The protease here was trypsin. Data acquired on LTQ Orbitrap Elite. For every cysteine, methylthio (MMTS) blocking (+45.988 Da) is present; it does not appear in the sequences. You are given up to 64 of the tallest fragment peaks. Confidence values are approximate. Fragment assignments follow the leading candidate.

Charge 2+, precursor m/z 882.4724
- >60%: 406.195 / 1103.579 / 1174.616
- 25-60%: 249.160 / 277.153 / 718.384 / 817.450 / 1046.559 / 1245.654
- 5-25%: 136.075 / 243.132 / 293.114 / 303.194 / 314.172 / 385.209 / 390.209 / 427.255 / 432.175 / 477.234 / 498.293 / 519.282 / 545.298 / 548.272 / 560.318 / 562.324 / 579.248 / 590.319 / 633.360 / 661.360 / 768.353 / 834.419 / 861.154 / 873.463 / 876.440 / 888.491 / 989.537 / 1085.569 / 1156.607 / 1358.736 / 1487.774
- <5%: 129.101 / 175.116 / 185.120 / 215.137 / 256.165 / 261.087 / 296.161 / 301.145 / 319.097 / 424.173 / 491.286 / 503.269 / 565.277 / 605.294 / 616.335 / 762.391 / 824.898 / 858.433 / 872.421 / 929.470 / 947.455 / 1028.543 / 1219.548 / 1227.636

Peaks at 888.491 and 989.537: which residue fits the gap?
The gap equals 101.046 and corresponds to threonine (T), which has a residue mass of 101.048.

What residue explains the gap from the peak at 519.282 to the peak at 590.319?
The spacing comes out at 71.037. That corresponds to alanine (A), residue mass 71.037.

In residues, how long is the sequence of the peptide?
Its length is 18 residues.

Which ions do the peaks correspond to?
136.08 = imm(Y), 175.12 = y1, 215.14 = int(EL-CO), 243.13 = int(EL), 249.16 = a2, 256.17 = int(LAA), 277.15 = b2, 293.11 = int(YE), 296.16 = int(ELA-H2O), 314.17 = int(ELA), 385.21 = int(ELAA), 390.21 = y3, 406.20 = b3, 477.23 = int(YELA), 491.29 = a4, 519.28 = b4, 560.32 = y5, 562.32 = a5, 590.32 = b5, 633.36 = a6, 661.36 = b6, 718.38 = b7, 817.45 = y8, 858.43 = b9-H2O, 873.46 = parent-H2O++, 876.44 = b9, 888.49 = y9, 929.47 = b10-H2O, 989.54 = y10, 1028.54 = b11-H2O, 1046.56 = b11, 1085.57 = b12-H2O, 1103.58 = b12, 1156.61 = y13-H2O, 1174.62 = y13, 1227.64 = y14-H2O, 1245.65 = y14, 1358.74 = y15, 1487.77 = y16

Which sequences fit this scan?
{"LYELAAGGTAVGTGLNTR": "90%"}

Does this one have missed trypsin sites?
No.

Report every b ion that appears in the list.
b2, b3, b4, b5, b6, b7, b9, b11 and b12.